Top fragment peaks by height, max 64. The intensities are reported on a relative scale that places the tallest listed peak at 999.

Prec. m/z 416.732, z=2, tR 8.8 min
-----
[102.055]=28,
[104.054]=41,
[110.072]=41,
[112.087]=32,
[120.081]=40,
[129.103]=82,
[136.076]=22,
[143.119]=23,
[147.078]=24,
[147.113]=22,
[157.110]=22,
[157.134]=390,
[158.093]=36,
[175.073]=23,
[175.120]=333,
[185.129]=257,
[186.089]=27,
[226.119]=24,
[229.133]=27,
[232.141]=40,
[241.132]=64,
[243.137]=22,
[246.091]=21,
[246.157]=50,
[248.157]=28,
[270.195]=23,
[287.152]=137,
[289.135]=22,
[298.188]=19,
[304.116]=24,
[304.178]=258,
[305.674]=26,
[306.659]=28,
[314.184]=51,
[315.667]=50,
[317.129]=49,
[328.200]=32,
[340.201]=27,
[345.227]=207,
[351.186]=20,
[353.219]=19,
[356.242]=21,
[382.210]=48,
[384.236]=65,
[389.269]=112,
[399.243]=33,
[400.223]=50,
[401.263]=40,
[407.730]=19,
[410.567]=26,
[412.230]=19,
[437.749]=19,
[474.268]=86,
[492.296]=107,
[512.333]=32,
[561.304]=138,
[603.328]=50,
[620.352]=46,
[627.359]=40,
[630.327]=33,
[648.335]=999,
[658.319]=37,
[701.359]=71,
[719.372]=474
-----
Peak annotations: 175.12 -> y1, 232.14 -> y2, 345.23 -> y3, 474.27 -> y4, 561.30 -> y5, 648.34 -> y6, 719.37 -> y7, 185.13 -> b2, 157.11 -> y1-H2O, 158.09 -> y1-NH3, 328.20 -> y3-NH3, 630.33 -> y6-H2O, 315.67 -> y6-H2O++, 701.36 -> y7-H2O, 351.19 -> y7-H2O++, 157.13 -> a2, 407.73 -> p-H2O++, 147.08 -> int(SS-CO), 175.07 -> int(SS), 243.14 -> int(EL), 304.12 -> int(SSE), 102.06 -> Imm-E, 112.09 -> Imm-R-NH3
Peptide: LASSELGR (confident, 99%)
Molecular formula: C34H61N11O13
Calculated mass: 831.4450 Da
Cleavages seen: 7 of 7
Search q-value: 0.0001
Taxon: Acididesulfobacillus acetoxydans
Measured neutral mass: 831.449 Da
Residues the ladder does not order: none
Probable second peptide in the scan: RLNKDQFVAR [z=3] - 246.16 -> y2, 270.20 -> b2, 384.24 -> b3, 492.30 -> y4, 512.33 -> b4, 620.35 -> y5, 627.36 -> b5

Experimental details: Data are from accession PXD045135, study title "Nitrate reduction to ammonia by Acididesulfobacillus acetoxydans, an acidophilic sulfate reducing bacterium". The sample was prepared from Acididesulfobacillus acetoxydans. Sample conditions: strain: DSM 29876; material: cells; medium: anoxic basal medium with glycerol and yeast extract; time: mid-exponential phase; treatment: nitrate as electron acceptor (20 mM nitrate). The digest was prepared with trypsin. Mass spectrometer: Orbitrap Exploris 480. Fragmentation method: HCD.